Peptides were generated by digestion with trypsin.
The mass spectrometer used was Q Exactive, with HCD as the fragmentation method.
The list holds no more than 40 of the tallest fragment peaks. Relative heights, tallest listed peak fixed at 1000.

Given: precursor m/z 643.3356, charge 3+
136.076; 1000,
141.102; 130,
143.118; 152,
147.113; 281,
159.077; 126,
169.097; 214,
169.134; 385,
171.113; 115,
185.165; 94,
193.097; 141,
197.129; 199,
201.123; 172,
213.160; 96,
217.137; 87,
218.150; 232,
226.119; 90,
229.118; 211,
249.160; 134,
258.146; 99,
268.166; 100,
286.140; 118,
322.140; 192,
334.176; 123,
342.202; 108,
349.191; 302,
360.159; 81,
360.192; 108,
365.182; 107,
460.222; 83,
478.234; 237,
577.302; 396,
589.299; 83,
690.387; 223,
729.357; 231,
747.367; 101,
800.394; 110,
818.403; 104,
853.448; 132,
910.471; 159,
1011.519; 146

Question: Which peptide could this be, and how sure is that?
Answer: APVYTGASAVTGYIVEMAK [confident, 99%]

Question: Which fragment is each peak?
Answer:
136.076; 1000 imm. Y,
141.102; 130 a2,
143.118; 152 int(AV-CO),
147.113; 281 y1,
159.077; 126 int(TG),
169.097; 214 b2,
169.134; 385 int(PV-CO),
171.113; 115 int(AV),
185.165; 94 int(IV-CO),
193.097; 141 ?,
197.129; 199 int(PV),
201.123; 172 y2-NH3,
213.160; 96 int(IV),
217.137; 87 ?,
218.150; 232 y2,
226.119; 90 ?,
229.118; 211 int(VE),
249.160; 134 ?,
258.146; 99 int(SAV),
268.166; 100 b3,
286.140; 118 ?,
322.140; 192 int(YTG),
334.176; 123 int(GYI),
342.202; 108 int(IVE),
349.191; 302 y3,
360.159; 81 int(VEM),
360.192; 108 int(PVY),
365.182; 107 ?,
460.222; 83 y4-H2O,
478.234; 237 y4,
577.302; 396 y5,
589.299; 83 b6,
690.387; 223 y6,
729.357; 231 b8-H2O,
747.367; 101 b8,
800.394; 110 b9-H2O,
818.403; 104 b9,
853.448; 132 y7,
910.471; 159 y8,
1011.519; 146 y9